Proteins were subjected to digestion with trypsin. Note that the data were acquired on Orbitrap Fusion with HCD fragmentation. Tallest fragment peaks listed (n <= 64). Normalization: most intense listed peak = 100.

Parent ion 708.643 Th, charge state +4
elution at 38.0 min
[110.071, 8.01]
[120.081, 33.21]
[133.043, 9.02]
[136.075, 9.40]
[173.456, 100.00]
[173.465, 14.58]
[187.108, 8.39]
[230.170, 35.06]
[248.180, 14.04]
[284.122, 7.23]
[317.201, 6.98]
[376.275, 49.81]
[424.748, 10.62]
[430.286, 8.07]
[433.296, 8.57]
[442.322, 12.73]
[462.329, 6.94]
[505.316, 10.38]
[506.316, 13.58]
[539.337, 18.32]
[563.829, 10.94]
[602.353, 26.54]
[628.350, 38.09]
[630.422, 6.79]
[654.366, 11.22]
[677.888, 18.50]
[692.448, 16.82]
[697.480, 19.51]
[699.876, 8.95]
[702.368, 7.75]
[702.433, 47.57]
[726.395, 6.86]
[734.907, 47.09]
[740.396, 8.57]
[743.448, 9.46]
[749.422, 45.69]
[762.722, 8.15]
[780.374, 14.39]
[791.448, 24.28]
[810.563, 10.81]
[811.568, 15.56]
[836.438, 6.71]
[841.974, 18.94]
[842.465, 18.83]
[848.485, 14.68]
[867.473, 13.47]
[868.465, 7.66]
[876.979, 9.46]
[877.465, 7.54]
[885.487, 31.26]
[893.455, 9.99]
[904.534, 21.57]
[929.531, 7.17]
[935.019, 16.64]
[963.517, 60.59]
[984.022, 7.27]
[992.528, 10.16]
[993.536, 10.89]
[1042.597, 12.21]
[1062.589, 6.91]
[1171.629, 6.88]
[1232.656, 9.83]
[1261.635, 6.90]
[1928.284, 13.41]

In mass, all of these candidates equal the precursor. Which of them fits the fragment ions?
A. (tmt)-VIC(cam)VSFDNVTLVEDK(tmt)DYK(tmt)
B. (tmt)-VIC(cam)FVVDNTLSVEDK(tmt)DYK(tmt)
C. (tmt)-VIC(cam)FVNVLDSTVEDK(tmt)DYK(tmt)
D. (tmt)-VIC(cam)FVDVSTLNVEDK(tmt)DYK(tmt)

Answer: D ((tmt)-VIC(cam)FVDVSTLNVEDK(tmt)DYK(tmt)). Matched fragment ions of the b and y series: 9 for A, 14 for B, 12 for C and 19 for D.

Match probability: 99%
Fragment ions:
| m/z | ion |
|---|---|
| 376.275 | y1 |
| 539.337 | y2 |
| 654.366 | y3 |
| 506.316 | y4++ |
| 563.829 | y5++ |
| 628.350 | y6++ |
| 677.888 | y7++ |
| 734.907 | y8++ |
| 791.448 | y9++ |
| 841.974 | y10++ |
| 885.487 | y11++ |
| 935.019 | y12++ |
| 992.528 | y13++ |
| 442.322 | b2 |
| 602.353 | b3 |
| 749.422 | b4 |
| 848.485 | b5 |
| 963.517 | b6 |
| 1062.589 | b7 |
| 726.395 | y8-NH3++ |
| 876.979 | y11-NH3++ |
| 984.022 | y13-NH3++ |
| 1232.656 | b9-H2O |
| 187.108 | int. VS |
| 120.081 | imm(F) |
| 133.043 | imm(C(cam)) |
| 136.075 | imm(Y) |
| 230.170 | whole tag |